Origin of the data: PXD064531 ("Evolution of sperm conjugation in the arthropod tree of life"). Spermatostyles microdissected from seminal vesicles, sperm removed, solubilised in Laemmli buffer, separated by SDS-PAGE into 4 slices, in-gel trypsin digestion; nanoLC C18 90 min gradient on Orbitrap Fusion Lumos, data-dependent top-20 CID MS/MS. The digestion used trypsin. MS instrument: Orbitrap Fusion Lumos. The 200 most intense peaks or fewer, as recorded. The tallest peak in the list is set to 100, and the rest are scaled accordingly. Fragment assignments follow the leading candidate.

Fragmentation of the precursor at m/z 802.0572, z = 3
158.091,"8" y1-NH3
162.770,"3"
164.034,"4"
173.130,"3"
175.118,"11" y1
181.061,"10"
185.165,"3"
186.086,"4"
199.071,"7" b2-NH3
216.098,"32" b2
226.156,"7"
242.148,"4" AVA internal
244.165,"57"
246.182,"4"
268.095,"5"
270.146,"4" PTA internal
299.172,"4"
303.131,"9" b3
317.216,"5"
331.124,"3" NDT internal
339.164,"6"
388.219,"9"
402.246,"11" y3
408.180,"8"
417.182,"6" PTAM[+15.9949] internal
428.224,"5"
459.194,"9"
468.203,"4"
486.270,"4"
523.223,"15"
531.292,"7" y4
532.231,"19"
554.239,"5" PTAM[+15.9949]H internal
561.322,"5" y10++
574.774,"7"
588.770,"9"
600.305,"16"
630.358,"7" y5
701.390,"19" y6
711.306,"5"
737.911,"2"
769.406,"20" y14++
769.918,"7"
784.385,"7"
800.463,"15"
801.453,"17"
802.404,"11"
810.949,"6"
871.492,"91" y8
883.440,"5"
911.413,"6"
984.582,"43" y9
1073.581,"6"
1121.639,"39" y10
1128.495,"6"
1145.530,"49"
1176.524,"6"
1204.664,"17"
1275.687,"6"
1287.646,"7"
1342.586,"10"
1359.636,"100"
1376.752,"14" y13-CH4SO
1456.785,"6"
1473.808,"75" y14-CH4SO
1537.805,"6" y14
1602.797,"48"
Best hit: SQSSNDTFPTAM[+15.9949]HIAVAVEINR
Conf.: 99%
Mods: oxidation on M12 | Calculated monoisotopic mass: 2403.1489 Da | Precursor mass error: +0.4 ppm | Share of listed intensity explained: 43% | Bonds covered: 11 of 21 | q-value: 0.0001